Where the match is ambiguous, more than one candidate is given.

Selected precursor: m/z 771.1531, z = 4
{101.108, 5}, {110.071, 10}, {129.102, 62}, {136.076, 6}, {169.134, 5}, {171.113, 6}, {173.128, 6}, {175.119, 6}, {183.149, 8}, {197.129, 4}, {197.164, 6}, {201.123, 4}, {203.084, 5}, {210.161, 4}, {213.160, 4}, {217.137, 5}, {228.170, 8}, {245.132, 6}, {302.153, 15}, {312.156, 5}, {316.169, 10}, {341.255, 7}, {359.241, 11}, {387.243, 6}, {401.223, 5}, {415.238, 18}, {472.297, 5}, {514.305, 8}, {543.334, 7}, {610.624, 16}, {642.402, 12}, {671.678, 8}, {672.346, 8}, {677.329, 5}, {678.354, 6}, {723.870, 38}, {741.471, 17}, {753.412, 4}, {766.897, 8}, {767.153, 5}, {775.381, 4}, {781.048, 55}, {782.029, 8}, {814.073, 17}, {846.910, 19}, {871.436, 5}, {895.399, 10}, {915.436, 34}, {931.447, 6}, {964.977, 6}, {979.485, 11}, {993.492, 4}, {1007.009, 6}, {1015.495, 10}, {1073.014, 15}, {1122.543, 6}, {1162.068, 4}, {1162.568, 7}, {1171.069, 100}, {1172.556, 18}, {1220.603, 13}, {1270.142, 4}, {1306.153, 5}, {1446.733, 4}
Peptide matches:
  KVLMAVVPVDTVHMDVRPDTAEGFDALR [99%]
Formula: C135H221N37O41S2; Error: +1.5 ppm; Explained intensity: 76%; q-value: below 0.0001; From protein: DUF3313 domain-containing protein (Amuc_2147, B2UPS7); Neutral mass: 3080.583 Da; Stretches of unproven order: K1-V2, M14-D15, V16-D19, T20-E22, G23-D25, A26-L27
Peak annotations: {"101.108": "a1", "110.071": "Imm-H", "169.134": "internal VP-CO", "171.113": "internal AV", "173.128": "internal TV-CO", "175.119": "y1", "197.129": "internal VP", "201.123": "internal TV", "203.084": "internal MA", "210.161": "b2-H2O", "213.160": "internal VL", "217.137": "internal LM-CO", "228.170": "b2", "245.132": "internal LM", "302.153": "internal MAV", "312.156": "internal PVD", "316.169": "internal LMA", "341.255": "b3", "359.241": "y3", "401.223": "internal MAVV", "415.238": "internal VLMA", "472.297": "b4", "543.334": "b5", "610.624": "y16^3", "642.402": "b6", "677.329": "y18^3", "678.354": "y6", "723.870": "y13^2", "741.471": "b7", "766.897": "p-NH3^4", "767.153": "p-NH3^4 M+1", "781.048": "y21^3", "814.073": "y22^3", "846.910": "y15^2", "915.436": "y16^2", "964.977": "y17^2", "979.485": "y9", "1015.495": "y18^2", "1073.014": "y19^2", "1122.543": "y20^2", "1162.068": "y21-H2O^2", "1162.568": "y21-NH3^2", "1171.069": "y21^2", "1220.603": "y22^2", "1270.142": "y23^2", "1446.733": "y13"}

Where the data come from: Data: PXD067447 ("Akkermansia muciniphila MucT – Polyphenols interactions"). Origin (species): Akkermansia muciniphila ATCC BAA-835. Cell pellets lysed by sonication in Tris buffer, proteins reduced, alkylated and trypsin digested; peptides analysed by nanoLC-MS/MS on an nLC1000 with an Orbitrap Exploris 480. Conditions of this sample: strain: MucT (ATCC BAA-835); material: cells; medium: basal medium; treatment: vehicle control; time: 21 h. Proteins were proteolysed with trypsin. Instrument used: Orbitrap Exploris 480. Fragmentation used: HCD.